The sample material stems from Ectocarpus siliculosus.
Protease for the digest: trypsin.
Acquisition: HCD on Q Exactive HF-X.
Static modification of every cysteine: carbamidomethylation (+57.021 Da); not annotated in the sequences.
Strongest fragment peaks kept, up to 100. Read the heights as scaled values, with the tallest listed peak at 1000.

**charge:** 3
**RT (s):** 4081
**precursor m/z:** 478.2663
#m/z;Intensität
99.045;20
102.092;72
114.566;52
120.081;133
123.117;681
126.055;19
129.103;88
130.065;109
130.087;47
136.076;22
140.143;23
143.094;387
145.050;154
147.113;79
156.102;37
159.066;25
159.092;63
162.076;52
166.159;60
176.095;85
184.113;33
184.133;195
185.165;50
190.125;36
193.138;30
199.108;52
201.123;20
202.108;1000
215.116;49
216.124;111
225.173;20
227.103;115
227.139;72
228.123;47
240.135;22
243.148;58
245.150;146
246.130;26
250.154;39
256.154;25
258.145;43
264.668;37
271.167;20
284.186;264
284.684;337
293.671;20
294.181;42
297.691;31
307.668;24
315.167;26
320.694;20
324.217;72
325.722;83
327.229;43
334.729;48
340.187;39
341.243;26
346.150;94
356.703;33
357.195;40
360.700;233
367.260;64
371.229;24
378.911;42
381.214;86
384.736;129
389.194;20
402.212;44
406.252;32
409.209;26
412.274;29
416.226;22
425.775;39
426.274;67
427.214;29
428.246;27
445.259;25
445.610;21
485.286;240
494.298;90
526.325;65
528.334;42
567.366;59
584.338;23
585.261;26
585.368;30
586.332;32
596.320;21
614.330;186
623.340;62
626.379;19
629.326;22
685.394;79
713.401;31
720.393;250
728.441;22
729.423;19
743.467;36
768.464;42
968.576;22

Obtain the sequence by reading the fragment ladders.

Precursor m/z 478.2663, charge 3+, neutral mass 1431.777 Da.

y series, read from the C-terminus, starting from water plus a proton (19.018):
y1 147.113: +128.095 = K
y2 294.181: +147.068 = F
y3 381.214: +87.033 = S
y4 494.298: +113.084 = L/I
y5 623.340: +129.042 = E
y6 720.393: +97.053 = P
Delta mass, final y ion to intact peptide (MH+): 712.39 = residues not identified by this step

Stepping through the b ions from the N-terminus, beginning from a proton (1.007):
b2 258.145: +257.138 = a gap that fits E + K, or R + T (order open)
b3 371.229: +113.084 = L/I
b4 428.246: +57.017 = G
b5 614.330: +186.084 = W
b6 713.401: +99.071 = V

So far the sequence reads <gap 257.138>LGWVPELSFK, with masses in place of the unread parts. Mass does not tell L from I, so L stands for either.

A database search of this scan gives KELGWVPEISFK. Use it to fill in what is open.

KE weighs 257.138, for the gap of 257.138.
Its calculated mass is 1431.776 Da, and the precursor gives 1431.777.

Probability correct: 0.99
Peak annotations:
mz,ion
120.081,immonium F
129.103,y1-H2O
130.087,y1-NH3
147.113,y1
159.092,immonium W
240.135,b2-H2O
258.145,b2
294.181,y2
307.668,b5(2+)
360.700,y6(2+)
371.229,b3
381.214,y3
428.246,b4
494.298,y4
586.332,a5
596.320,b5-H2O
614.330,b5
623.340,y5
713.401,b6
720.393,y6